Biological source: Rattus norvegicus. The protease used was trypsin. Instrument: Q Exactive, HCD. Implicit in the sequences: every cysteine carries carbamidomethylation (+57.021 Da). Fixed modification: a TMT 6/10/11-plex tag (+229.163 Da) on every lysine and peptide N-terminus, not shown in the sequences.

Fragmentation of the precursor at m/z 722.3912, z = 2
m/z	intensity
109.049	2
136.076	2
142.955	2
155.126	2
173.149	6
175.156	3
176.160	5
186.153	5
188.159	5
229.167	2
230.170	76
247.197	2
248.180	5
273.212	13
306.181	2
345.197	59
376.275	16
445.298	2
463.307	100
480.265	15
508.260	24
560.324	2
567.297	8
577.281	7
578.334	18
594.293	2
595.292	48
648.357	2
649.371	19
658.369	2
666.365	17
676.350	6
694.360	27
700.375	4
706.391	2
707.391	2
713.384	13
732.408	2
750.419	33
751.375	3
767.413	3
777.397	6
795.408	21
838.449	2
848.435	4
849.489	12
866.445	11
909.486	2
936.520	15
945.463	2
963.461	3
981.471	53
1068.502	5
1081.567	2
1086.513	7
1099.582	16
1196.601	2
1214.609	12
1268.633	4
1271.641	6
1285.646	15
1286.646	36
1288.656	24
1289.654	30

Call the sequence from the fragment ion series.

Precursor: m/z 722.3912; charge: 2+; neutral mass: 1442.768 Da.

Stepping through the y ions from the C-terminus, beginning from water plus a proton (19.018):
y1 376.275: +357.257 = K(+229.16)
y2 463.307: +87.032 = S
y3 578.334: +115.027 = a mass that would fit D
y4 649.371: +71.037 = A
y5 750.419: +101.048 = T
y6 849.489: +99.070 = V
y7 936.520: +87.031 = S
y8 1099.582: +163.062 = Y
Whole peptide (MH+) minus the last y ion: 344.19 = D with the terminal +229.16

b series, N-terminal residue first, counted from a proton (1.007):
b1 345.197: +344.190 = D with the terminal +229.16
b2 508.260: +163.063 = Y
b3 595.292: +87.032 = S
b4 694.360: +99.068 = V
b5 795.408: +101.048 = T
b6 866.445: +71.037 = A
b7 981.471: +115.026 = a mass that would fit D
b8 1068.502: +87.031 = S
What remains between the final b ion and the whole peptide (MH+, less water)? 357.26 = K(+229.16)

These singly charged ions give only part of the sequence: DYSVTA(115.026 Da)SK.

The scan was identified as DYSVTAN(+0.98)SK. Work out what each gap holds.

N(+0.98) accounts for the 115.026 gap (calc. 115.027).
The whole peptide comes to 1442.766 Da, against 1442.768 measured.

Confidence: high
Matched peaks: y1 at 376.28; y2 at 463.31; y3 at 578.33; y4 at 649.37; y5 at 750.42; y6 at 849.49; y7 at 936.52; y8 at 1099.58; b1 at 345.20; b2 at 508.26; b3 at 595.29; b4 at 694.36; b5 at 795.41; b6 at 866.45; b7 at 981.47; b8 at 1068.50; y2-H2O at 445.30; y3-H2O at 560.32; y5-H2O at 732.41; y8-H2O at 1081.57; b3-H2O at 577.28; b4-H2O at 676.35; b5-H2O at 777.40; b6-H2O at 848.44; b7-H2O at 963.46; a2 at 480.27; a3 at 567.30; a4 at 666.37; a5 at 767.41; a6 at 838.45; precursor-H2O^2+ at 713.38; imm(Y) at 136.08; tag ion at 230.17